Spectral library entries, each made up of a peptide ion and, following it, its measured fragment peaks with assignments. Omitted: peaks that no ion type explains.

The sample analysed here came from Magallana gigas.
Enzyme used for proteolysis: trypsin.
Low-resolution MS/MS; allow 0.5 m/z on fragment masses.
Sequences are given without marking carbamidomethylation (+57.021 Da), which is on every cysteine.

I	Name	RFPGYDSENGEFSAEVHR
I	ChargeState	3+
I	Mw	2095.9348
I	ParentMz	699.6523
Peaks
moz:411.3 | RelativeIntensity:13 | annotation:y3+
moz:423.5 | RelativeIntensity:9 | annotation:y7++
moz:516.3 | RelativeIntensity:8 | annotation:y9++
moz:540.4 | RelativeIntensity:16 | annotation:y4+
moz:573.5 | RelativeIntensity:13 | annotation:y10++
moz:611.4 | RelativeIntensity:29 | annotation:y5+
moz:612.5 | RelativeIntensity:11 | annotation:y5+ isotope
moz:621.3 | RelativeIntensity:8 | annotation:b5+
moz:637.8 | RelativeIntensity:9 | annotation:y11++
moz:681.5 | RelativeIntensity:44 | annotation:y12++
moz:691.4 | RelativeIntensity:100 | annotation:b12-H2O++
moz:736.4 | RelativeIntensity:15 | annotation:b6+
moz:737.4 | RelativeIntensity:9 | annotation:b6+ isotope
moz:779.5 | RelativeIntensity:8 | annotation:b14++
moz:845.5 | RelativeIntensity:50 | annotation:y7+
moz:846.5 | RelativeIntensity:29 | annotation:y7+ isotope
moz:952.5 | RelativeIntensity:17 | annotation:b8+
moz:953.5 | RelativeIntensity:13 | annotation:b8+ isotope
moz:962.2 | RelativeIntensity:22 | annotation:b17++ or y17-H2O++
moz:1066.5 | RelativeIntensity:9 | annotation:b9+
Confidence: very strong, 99%

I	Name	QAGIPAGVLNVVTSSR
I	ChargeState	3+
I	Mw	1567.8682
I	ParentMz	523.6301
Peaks
moz:262.2 | RelativeIntensity:8 | annotation:y2+
moz:349.2 | RelativeIntensity:15 | annotation:y3+
moz:404.3 | RelativeIntensity:13 | annotation:b9++
moz:438.3 | RelativeIntensity:9 | annotation:y8++
moz:450.2 | RelativeIntensity:30 | annotation:y4+
moz:461.4 | RelativeIntensity:12 | annotation:b10++
moz:510.8 | RelativeIntensity:100 | annotation:b11++
moz:549.2 | RelativeIntensity:71 | annotation:y5+
moz:550.3 | RelativeIntensity:11 | annotation:y5+ isotope
moz:560.4 | RelativeIntensity:30 | annotation:b12++
moz:600.4 | RelativeIntensity:27 | annotation:y12++
moz:610.9 | RelativeIntensity:33 | annotation:b13++
moz:648.4 | RelativeIntensity:9 | annotation:y6+
moz:689.1 | RelativeIntensity:7 | annotation:b15-H2O++
moz:694.4 | RelativeIntensity:19 | annotation:b8+
moz:762.4 | RelativeIntensity:16 | annotation:y7+
Confidence: very strong, 99%